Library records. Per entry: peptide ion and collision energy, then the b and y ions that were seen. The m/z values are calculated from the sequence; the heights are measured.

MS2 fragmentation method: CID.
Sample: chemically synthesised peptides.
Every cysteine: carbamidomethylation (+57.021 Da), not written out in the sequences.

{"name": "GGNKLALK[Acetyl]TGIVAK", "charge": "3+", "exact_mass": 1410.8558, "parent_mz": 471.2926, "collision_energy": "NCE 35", "MZ": [147.11,218.15,229.09,244.17,271.16,294.69,317.22,327.70,357.19,379.74,412.75,430.30,436.28,463.28,487.32,491.79,528.34,541.31,548.33,588.37,592.39,597.86,633.38,649.41,654.39,758.48,824.50,871.56], "intensity": [30,60,30,10,20,110,70,100,70,250,999,70,460,480,380,80,50,370,80,989,60,150,250,190,140,170,40,10], "label": ["y_1+","y_2+","b_3+","y_5++","b_6++","y_6++","y_3+","b_7++","b_4+","y_7++","b_8++","y_4+","y_8++","b_9++","y_5+","b_10++","y_10++","b_6+","b_11++","y_6+","y_11++","b_12++","b_13++","y_12++","b_7+","y_7+","b_8+","y_8+"]}

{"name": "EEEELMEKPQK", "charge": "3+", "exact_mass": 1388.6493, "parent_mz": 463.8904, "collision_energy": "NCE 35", "MZ": [147.11,186.62,250.66,259.09,315.18,372.22,380.70,388.14,437.25,500.32,501.77,509.72,517.18,558.25,566.29,622.28,629.36,630.26], "intensity": [20,20,50,130,130,270,969,20,999,180,759,20,10,80,849,30,20,60], "label": ["y_1+","y_3++","y_4++","b_2+","y_5++","y_3+","y_6++","b_3+","y_7++","y_4+","y_8++","b_8++","b_4+","b_9++","y_9++","b_10++","y_5+","b_5+"]}

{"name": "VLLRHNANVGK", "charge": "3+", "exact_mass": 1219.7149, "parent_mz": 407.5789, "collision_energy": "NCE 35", "MZ": [213.16,310.21,367.23,402.75,417.25,448.25,459.77,488.28,504.79,509.30,537.81,561.33,602.33,619.40], "intensity": [70,30,30,20,20,40,20,30,999,20,60,280,20,10], "label": ["b_2+","b_5++","b_6++","b_7++","y_4+","y_8++","b_8++","y_5+","y_9++","b_9++","b_10++","y_10++","y_6+","b_5+"]}

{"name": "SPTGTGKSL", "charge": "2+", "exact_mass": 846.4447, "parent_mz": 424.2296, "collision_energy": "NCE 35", "MZ": [132.10,185.09,219.13,286.14,332.19,343.16,347.23,358.68,380.71,404.25,444.21,505.30,562.32,629.33,663.37,716.36], "intensity": [71,678,357,178,535,143,71,143,963,464,178,392,999,535,999,178], "label": ["y_1+","b_2+","y_2+","b_3+","y_7++","b_4+","y_3+","b_8++","y_8++","y_4+","b_5+","y_5+","y_6+","b_7+","y_7+","b_8+"]}

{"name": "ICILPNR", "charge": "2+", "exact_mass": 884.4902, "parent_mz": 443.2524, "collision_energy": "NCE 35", "MZ": [274.12,386.21,387.21,499.30,500.29,612.38,772.41], "intensity": [490,470,360,370,190,999,60], "label": ["b_2+","y_3+","b_3+","y_4+","b_4+","y_5+","y_6+"]}

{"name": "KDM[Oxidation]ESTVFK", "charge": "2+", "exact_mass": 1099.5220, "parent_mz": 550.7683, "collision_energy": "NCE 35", "MZ": [244.13,294.18,391.16,393.25,429.21,477.72,486.72,494.30,520.21,581.33,607.24,708.29,710.37,807.36,857.41,954.42,972.43], "intensity": [139,305,28,55,55,28,305,83,250,166,28,28,111,444,250,555,999], "label": ["b_2+","y_2+","b_3+","y_3+","y_7++","b_8++","y_8++","y_4+","b_4+","y_5+","b_5+","b_6+","y_6+","b_7+","y_7+","b_8+","y_8+"]}

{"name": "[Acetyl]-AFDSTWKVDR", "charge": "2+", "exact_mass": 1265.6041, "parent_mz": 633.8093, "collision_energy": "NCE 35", "MZ": [261.12,290.15,352.20,376.15,389.21,402.72,446.24,463.18,503.75,517.31,546.75,564.23,577.29,703.39,750.31,804.44,891.47,977.47,1006.50,1092.50,1153.56], "intensity": [60,130,70,170,360,40,729,50,290,470,50,20,999,539,10,330,330,90,290,260,30], "label": ["b_2+","y_2+","y_5++","b_3+","y_3+","y_6++","y_7++","b_4+","y_8++","y_4+","b_9++","b_5+","y_9++","y_5+","b_6+","y_6+","y_7+","b_8+","y_8+","b_9+","y_9+"]}

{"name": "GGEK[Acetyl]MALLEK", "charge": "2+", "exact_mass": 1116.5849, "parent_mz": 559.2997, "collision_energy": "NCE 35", "MZ": [244.09,276.16,365.18,389.24,414.20,437.76,502.32,530.79,545.24,573.36,616.28,704.40,729.36,842.44,874.51,971.49,1003.55], "intensity": [60,250,10,679,480,250,999,180,380,729,350,989,490,460,390,659,30], "label": ["b_3+","y_2+","b_7++","y_3+","b_4+","y_7++","y_4+","y_9++","b_5+","y_5+","b_6+","y_6+","b_7+","b_8+","y_7+","b_9+","y_8+"]}

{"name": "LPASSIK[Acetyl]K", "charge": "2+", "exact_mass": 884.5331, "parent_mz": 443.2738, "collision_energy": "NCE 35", "MZ": [147.11,211.14,282.18,317.22,338.21,369.21,370.22,386.73,430.30,517.33,604.37,675.40,739.43,772.46], "intensity": [30,70,30,20,20,30,10,999,30,60,100,270,60,120], "label": ["y_1+","b_2+","b_3+","y_2+","y_6++","b_4+","b_7++","y_7++","y_3+","y_4+","y_5+","y_6+","b_7+","y_7+"]}

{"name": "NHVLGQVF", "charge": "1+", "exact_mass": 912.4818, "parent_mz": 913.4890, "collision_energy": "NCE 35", "MZ": [351.18,464.26,521.28,563.32,649.34,662.39,748.41,799.45], "intensity": [140,120,60,30,360,60,999,40], "label": ["b_3+","b_4+","b_5+","y_5+","b_6+","y_6+","b_7+","y_7+"]}

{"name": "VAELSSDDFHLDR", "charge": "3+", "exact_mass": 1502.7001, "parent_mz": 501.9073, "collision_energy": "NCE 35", "MZ": [171.11,300.16,344.18,401.70,403.23,413.24,459.21,540.29,546.24,602.78,667.30,702.82], "intensity": [80,60,40,20,20,60,30,20,460,210,999,130], "label": ["b_2+","b_3+","y_5++","y_6++","y_3+","b_4+","y_7++","y_4+","y_9++","y_10++","y_11++","y_12++"]}

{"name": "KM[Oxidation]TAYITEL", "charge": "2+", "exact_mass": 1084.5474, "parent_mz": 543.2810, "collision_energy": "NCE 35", "MZ": [261.14,362.19,362.69,377.19,413.21,448.22,475.28,477.73,611.29,638.34,724.37,825.42,954.46], "intensity": [143,518,89,36,143,178,268,945,357,143,999,589,518], "label": ["y_2+","y_3+","b_6++","b_3+","b_7++","b_4+","y_4+","b_8++","b_5+","y_5+","b_6+","b_7+","b_8+"]}

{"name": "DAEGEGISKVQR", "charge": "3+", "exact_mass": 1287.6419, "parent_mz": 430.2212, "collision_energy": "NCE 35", "MZ": [187.07,309.19,316.11,394.24,402.25,458.76,487.27,551.80], "intensity": [130,30,50,70,10,30,659,999], "label": ["b_2+","y_5++","b_3+","y_7++","y_3+","y_8++","y_9++","y_10++"]}

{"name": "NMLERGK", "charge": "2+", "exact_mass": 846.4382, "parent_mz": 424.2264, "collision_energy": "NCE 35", "MZ": [147.11,204.13,245.14,246.09,301.68,351.17,359.17,360.24,367.20,488.22,489.28,602.36,644.32,701.34,733.40], "intensity": [38,25,25,228,51,25,177,164,190,51,379,999,38,51,51], "label": ["y_1+","y_2+","y_4++","b_2+","y_5++","b_6++","b_3+","y_3+","y_6++","b_4+","y_4+","y_5+","b_5+","b_6+","y_6+"]}